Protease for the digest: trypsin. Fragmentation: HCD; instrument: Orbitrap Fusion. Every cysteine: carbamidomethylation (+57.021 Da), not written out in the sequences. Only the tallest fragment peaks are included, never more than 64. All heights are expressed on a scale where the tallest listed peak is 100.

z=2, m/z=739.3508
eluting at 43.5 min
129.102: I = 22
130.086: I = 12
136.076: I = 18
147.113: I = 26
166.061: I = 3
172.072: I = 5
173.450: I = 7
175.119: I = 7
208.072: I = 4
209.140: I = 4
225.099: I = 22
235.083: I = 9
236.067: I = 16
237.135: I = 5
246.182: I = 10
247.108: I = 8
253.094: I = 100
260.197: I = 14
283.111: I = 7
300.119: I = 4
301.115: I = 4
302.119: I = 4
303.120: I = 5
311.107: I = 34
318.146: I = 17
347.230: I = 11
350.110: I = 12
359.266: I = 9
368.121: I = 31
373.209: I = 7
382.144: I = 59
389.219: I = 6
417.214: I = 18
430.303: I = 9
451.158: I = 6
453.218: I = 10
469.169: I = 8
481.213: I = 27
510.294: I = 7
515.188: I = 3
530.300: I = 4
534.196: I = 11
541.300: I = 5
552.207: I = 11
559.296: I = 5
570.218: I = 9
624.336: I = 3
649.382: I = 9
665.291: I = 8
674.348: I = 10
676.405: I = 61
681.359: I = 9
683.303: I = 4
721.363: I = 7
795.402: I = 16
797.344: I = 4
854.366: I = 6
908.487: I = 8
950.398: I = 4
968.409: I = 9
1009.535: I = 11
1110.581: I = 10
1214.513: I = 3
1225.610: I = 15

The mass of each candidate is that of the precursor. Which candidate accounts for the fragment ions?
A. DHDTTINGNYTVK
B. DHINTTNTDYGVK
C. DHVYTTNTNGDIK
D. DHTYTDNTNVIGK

DHDTTINGNYTVK (A). Number of matched b and y ions: 19 for A, 4 for B, 4 for C and 4 for D.

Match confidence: 99%
Assigned peaks:
mz,ion
129.102,y1-H2O
130.086,y1-NH3
136.076,immonium Y
147.113,y1
172.072,int. NG
225.099,a2
235.083,b2-H2O
246.182,y2
253.094,b2
347.230,y3
350.110,b3-H2O
368.121,b3
451.158,b4-H2O
469.169,b4
510.294,y4
552.207,b5-H2O
570.218,b5
624.336,y5
665.291,b6-H2O
681.359,y6
683.303,b6
795.402,y7
797.344,b7
854.366,b8
908.487,y8
950.398,b9-H2O
968.409,b9
1009.535,y9
1110.581,y10
1214.513,b11-H2O
1225.610,y11